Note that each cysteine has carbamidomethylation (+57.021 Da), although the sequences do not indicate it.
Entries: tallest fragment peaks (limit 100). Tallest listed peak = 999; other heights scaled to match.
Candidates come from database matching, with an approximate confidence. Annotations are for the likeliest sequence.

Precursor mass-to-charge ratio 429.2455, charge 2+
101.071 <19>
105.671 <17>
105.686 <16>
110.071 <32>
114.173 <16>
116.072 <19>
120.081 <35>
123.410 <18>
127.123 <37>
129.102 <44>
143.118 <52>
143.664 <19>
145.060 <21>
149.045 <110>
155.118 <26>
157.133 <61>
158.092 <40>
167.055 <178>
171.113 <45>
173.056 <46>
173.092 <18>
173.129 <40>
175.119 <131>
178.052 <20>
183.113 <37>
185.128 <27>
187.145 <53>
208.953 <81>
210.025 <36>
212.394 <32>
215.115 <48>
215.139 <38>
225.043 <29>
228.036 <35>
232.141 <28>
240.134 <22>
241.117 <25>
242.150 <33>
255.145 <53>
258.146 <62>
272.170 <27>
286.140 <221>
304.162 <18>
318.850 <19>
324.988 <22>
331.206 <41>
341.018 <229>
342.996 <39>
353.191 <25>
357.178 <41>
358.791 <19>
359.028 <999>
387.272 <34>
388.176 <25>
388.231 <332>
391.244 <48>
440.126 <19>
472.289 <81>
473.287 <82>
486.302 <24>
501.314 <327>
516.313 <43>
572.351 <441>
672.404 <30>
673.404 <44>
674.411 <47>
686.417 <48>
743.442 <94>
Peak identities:
| m/z | ion |
|---|---|
| 145.060 | a2 |
| 158.092 | y1-NH3 |
| 173.056 | b2 |
| 175.119 | y1 |
| 215.115 | y2-NH3 |
| 232.141 | y2 |
| 242.150 | GLA internal |
| 258.146 | a3 |
| 286.140 | b3 |
| 331.206 | y3 |
| 357.178 | b4 |
| 388.231 | y4 |
| 501.314 | y5 |
| 572.351 | y6 |
Proposed peptide: DGLALGVGR (0.99)
Mods: none | Formula: C36H64N12O12 | Precursor mass error: -0.3 ppm | Backbone bonds with an ion: 7 of 8 | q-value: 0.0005 | Precursor neutral mass: 856.476 Da | Stretches of unproven order: D1-G2

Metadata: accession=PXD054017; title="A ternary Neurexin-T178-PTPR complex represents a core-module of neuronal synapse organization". Species in the dataset: Mus musculus and Rattus norvegicus. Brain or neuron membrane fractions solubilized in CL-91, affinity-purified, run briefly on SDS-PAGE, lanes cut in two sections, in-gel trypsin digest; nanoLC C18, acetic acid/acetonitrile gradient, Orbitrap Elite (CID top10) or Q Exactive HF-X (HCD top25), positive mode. Conditions of this sample: genotype: T178B knockdown (shRNA); treatment: affinity purification with anti-PTPRS; method: Q Exactive HF-X, HCD top25. The sample was digested using trypsin.